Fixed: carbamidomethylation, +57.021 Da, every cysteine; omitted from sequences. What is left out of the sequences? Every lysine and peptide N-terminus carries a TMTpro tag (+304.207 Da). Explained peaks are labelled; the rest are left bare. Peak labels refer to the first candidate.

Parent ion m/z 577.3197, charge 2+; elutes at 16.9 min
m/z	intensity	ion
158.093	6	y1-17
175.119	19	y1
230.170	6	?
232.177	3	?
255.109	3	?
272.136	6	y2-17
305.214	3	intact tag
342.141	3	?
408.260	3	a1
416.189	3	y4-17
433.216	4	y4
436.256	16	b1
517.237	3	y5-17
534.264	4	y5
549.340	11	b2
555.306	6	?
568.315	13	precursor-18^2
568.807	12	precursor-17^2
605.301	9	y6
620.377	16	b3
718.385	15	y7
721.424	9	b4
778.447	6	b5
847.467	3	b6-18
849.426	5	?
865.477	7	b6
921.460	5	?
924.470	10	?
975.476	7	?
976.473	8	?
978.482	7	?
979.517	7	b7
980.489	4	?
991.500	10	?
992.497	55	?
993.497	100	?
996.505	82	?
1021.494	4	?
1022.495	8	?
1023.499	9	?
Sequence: MLATGSNR
How sure: 99%
PTMs: only the fixed ones | Formula: C41[13C]7H85N13[15N]2O15S | Calculated monoisotopic mass: 1152.6246 Da | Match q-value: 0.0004 | Protein: Growth hormone-inducible transmembrane protein (Ghitm, Q91VC9) | Residues: 337-344 | Order not shown by the fragments: none

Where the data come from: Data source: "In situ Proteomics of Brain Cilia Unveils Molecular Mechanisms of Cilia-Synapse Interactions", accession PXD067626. The sample was taken from Mus musculus. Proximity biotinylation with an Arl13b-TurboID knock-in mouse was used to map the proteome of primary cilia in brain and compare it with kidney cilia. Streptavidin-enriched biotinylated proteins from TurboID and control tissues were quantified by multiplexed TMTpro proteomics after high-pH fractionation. The protease here was trypsin. The method of fragmentation was HCD.